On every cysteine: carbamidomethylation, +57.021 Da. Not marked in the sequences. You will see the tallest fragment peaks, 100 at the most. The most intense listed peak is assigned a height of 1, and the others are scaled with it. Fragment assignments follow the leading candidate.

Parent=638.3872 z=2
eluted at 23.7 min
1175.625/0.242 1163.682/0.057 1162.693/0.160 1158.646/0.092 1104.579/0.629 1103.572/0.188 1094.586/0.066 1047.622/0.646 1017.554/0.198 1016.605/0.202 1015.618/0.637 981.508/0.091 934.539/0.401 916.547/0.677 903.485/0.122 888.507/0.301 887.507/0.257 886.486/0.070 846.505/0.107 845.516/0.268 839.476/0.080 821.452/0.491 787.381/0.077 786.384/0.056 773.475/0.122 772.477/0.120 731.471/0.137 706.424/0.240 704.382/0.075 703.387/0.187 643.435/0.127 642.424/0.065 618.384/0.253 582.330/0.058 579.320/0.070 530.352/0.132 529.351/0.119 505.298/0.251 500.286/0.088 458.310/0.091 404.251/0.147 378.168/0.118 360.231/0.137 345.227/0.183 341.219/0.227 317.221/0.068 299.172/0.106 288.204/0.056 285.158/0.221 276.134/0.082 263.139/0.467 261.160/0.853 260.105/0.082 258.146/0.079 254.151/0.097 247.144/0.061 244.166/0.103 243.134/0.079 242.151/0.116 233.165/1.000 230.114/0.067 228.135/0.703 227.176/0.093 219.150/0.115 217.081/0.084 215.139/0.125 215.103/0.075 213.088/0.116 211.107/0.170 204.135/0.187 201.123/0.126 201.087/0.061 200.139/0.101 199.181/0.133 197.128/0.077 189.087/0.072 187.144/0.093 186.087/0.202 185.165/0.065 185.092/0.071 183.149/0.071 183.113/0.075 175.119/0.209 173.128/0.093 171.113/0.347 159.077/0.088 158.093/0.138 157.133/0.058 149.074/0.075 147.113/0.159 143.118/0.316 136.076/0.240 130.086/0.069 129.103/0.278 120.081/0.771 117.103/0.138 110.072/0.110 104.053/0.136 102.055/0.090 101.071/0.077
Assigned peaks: immonium F = 120.081 | y1-H2O = 129.103 | y1-NH3 = 130.086 | y1 = 147.113 | y2 = 204.135 | a2 = 233.165 | b2 = 261.160 | int. VAN = 285.158 | int. ANL = 299.172 | y3 = 317.221 | int. NLL = 341.219 | b3 = 360.231 | y4 = 404.251 | y5 = 505.298 | y6 = 618.384 | y7 = 731.471 | y8 = 845.516 | y9 = 916.547 | y10 = 1015.618 | y11 = 1162.693
Call: IFVANLLTSIGK (99%)
Chemical formula: C60H102N14O16
Protein match: Response regulator (VC_1081, Q9KT24)
Species: Vibrio cholerae
Neutral mass: 1274.760 Da
Likely also present: VASEDELAIGLR/2 at m/z 636.84, with b2 = 171.113 | y1 = 175.119 | b3 = 258.146 | y2 = 288.204 | y3 = 345.227 | y4 = 458.310 | y5 = 529.351

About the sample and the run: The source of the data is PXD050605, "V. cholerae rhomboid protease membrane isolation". Derived from Vibrio cholerae O1 biovar El Tor str. N16961. Cells lysed by French Press, membranes pelleted by ultracentrifugation, SDS-PAGE gel cut into 10 bands, in-gel trypsin digestion, nanoLC-MS/MS on Orbitrap Fusion Lumos, data-dependent acquisition. Experimental condition: strain: N16961; material: membrane fraction; fraction: gel band 10. Enzyme: trypsin. Run on Orbitrap Fusion Lumos.